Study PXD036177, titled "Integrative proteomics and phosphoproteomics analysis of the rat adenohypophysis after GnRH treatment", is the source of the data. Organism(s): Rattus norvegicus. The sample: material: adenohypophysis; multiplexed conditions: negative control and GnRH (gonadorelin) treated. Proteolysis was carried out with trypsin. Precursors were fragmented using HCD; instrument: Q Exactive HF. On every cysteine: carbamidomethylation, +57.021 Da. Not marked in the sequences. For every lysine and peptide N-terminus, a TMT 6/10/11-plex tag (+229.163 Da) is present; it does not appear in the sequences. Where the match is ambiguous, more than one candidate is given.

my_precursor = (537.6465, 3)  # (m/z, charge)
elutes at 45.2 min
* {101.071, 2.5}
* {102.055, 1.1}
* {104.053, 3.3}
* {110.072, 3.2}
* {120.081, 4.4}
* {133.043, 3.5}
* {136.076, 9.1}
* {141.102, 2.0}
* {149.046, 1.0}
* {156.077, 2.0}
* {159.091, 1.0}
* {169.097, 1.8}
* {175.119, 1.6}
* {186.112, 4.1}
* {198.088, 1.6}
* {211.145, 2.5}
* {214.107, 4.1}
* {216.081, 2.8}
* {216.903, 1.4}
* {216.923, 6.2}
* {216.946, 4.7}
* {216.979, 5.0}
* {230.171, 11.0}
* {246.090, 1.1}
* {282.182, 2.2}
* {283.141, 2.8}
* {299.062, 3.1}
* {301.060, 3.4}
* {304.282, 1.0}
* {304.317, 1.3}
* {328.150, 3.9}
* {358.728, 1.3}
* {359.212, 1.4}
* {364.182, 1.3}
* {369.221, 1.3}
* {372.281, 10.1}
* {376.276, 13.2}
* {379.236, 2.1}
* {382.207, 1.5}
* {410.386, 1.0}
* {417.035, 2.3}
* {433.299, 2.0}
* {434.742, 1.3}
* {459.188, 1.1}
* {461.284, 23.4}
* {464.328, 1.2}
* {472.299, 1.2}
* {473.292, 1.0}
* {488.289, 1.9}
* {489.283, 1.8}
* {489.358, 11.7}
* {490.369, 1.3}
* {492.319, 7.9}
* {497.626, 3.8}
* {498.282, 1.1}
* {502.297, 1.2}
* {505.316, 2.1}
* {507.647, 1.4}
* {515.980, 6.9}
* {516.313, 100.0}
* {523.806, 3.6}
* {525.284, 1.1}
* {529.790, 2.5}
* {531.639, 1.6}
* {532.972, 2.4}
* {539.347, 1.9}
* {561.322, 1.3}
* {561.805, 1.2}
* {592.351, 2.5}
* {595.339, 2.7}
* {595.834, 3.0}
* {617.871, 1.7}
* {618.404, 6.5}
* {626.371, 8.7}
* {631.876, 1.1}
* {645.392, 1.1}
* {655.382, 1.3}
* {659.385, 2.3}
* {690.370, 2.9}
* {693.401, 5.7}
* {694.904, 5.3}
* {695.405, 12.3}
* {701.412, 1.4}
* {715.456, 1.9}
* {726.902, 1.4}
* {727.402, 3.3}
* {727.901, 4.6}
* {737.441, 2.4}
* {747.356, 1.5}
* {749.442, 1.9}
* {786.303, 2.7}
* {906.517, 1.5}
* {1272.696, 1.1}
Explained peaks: 376.28 y1 | 489.36 y2 | 737.44 y4 | 369.22 y4++ | 461.28 y6++ | 617.87 y9++ | 561.32 b3 | 690.37 b4 | 626.37 b4-CH4SO | 516.31 parent-CH4SO+++ | 531.64 parent-H2O+++ | 102.06 E immonium | 104.05 M immonium | 230.17 intact tag
Best match: M[Oxidation]IAEAIPELK with a sodium ion in place of a proton (+21.982 Da) (unlocalised), 0.90